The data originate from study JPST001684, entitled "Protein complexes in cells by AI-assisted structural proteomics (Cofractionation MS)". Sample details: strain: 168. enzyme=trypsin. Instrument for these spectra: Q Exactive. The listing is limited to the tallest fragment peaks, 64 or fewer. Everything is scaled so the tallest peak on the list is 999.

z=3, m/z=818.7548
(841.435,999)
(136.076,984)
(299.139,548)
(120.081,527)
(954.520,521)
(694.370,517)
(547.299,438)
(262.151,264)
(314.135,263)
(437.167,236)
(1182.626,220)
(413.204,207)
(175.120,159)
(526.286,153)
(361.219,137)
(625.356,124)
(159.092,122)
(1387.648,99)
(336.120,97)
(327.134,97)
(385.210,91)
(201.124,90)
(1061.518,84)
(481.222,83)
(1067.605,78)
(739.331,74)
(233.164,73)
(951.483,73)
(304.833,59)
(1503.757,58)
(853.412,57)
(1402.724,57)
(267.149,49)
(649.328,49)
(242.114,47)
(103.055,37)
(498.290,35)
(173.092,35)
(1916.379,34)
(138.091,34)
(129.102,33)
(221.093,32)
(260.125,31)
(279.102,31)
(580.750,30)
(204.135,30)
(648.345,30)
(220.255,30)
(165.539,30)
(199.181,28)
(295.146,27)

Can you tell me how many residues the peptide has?
It contains 20 residues.

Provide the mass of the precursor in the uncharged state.
2453.243 Da, from (m/z − 1.00728) × 3.

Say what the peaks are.
y1 +R 175.120 | y2 +S 262.151 | y3 +V 361.219 | y4 +W 547.299 | y5 +F 694.370 | y6 +F 841.435 | y7 +I 954.520 | y8 +I 1067.605 | y9 +D 1182.626 | y11 +GY 1402.724 | y12 +T 1503.757 | b2 +YY 327.134 | b6 739.331 | b8 +LV 951.483 | b12 1387.648 | a2 299.139 | internal-VT 201.124 | internal-GY 221.093 | internal-FF-CO 267.149 | internal-FF 295.146 | internal-PTD 314.135 | internal-GYD 336.120 | internal-PTDV 413.204 | internal-TGYD 437.167 | internal-FFW 481.222 | internal-PTDVL 526.286 | internal-PTDVLV 625.356 | Imm-F 120.081 | Imm-Y 136.076 | Imm-W 159.092

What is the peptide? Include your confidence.
YYPTDVLVTGYDIIFFWVSR
Probability correct: 99%

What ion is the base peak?
The signal at m/z 841.435 is annotated y6: the last 6 residues (FFWVSR), charge 1+.